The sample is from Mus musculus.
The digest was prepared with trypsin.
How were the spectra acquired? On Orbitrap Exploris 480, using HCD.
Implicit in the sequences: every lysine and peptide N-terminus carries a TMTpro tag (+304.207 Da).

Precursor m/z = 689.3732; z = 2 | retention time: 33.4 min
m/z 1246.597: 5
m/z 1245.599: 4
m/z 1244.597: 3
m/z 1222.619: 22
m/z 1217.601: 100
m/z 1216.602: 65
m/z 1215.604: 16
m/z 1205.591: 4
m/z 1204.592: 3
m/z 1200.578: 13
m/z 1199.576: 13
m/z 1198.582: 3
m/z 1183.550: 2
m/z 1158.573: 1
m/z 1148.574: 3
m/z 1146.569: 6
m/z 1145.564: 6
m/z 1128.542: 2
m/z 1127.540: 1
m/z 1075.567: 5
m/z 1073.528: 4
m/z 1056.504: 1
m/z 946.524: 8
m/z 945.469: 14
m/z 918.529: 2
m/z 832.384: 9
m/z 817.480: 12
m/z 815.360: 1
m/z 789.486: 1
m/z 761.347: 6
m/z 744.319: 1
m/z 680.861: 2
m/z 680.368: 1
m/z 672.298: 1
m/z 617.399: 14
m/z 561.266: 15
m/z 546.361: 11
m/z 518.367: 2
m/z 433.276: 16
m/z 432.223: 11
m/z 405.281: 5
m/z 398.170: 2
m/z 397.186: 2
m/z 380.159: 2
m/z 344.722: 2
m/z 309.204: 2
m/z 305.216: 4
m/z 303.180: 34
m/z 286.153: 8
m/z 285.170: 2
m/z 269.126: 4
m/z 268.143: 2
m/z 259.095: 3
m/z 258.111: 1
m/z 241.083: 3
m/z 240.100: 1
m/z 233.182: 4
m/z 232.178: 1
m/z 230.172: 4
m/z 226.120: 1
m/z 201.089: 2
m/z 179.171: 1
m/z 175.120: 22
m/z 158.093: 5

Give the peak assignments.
[(158.09, "y1-NH3"), (175.12, "y1"), (285.17, "y2-H2O"), (286.15, "y2-NH3"), (303.18, "y2"), (305.22, "cleaved tag"), (405.28, "a1"), (432.22, "y3"), (433.28, "b1"), (518.37, "a2"), (546.36, "b2"), (561.27, "y4"), (617.40, "b3"), (672.30, "y5-H2O"), (680.37, "p-H2O²⁺"), (680.86, "p-NH3²⁺"), (744.32, "y6-NH3"), (761.35, "y6"), (789.49, "a5"), (815.36, "y7-NH3"), (817.48, "b5"), (832.38, "y7"), (918.53, "a6"), (945.47, "y8"), (946.52, "b6"), (1075.57, "b7")]

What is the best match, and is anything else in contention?
QLAAEEEQR
Probability correct: 0.99
Not ruled out: none found

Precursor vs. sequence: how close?
Calculated m/z 689.3683 implies an error of +7.1 ppm.